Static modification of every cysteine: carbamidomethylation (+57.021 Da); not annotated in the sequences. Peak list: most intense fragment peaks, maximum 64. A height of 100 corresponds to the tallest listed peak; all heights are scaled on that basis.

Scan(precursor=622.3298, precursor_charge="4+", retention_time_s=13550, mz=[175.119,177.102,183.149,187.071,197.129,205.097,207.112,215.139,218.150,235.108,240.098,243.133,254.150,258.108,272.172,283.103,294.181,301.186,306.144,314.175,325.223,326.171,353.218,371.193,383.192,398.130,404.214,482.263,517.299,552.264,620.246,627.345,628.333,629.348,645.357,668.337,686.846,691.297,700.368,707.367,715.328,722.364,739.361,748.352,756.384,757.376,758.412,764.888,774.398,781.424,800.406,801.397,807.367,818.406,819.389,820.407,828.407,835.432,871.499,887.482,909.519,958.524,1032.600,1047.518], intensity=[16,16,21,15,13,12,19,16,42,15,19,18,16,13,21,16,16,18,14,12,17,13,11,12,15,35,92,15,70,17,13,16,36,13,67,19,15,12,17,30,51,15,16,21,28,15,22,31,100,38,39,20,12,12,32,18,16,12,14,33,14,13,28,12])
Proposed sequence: VGPVEWLKPYTEEALEQLGEAK
Match probability: 0.90
Molecular formula: C114H176N26O36
Error: +6.4 ppm
Explained intensity: 59%
Bonds covered: 14 of 21
Precursor neutral mass: 2485.290 Da
Order taken from the database: V1-P3, P9-E12, G19-E20, A21-K22
Fragment annotation: 218.150: y2, 404.214: y4, 517.299: y5, 645.357: y6, 774.398: y7, 887.482: y8, 958.524: y9, 254.150: b3, 353.218: b4, 482.263: b5, 668.337: b6, 781.424: b7, 909.519: b8, 700.368: b12^2, 764.888: b13^2, 800.406: b14^2, 627.345: y6-H2O, 628.333: y6-NH3, 314.175: y6-H2O^2, 756.384: y7-H2O, 757.376: y7-NH3, 325.223: a4, 187.071: internal-GE, 197.129: internal-PV, 215.139: internal-LE-CO, 240.098: internal-EQ-H2O, 243.133: internal-LE, 258.108: internal-EQ, 326.171: internal-PVE, 371.193: internal-LEQ, 383.192: internal-GPVE, 691.297: internal-PYTEEA

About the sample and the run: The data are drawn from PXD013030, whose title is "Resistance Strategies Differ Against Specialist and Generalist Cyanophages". The sample: organism: Synechococcus; treatment: cyanophage infection. Digestion was done with trypsin. Data were collected with HCD fragmentation on Q Exactive.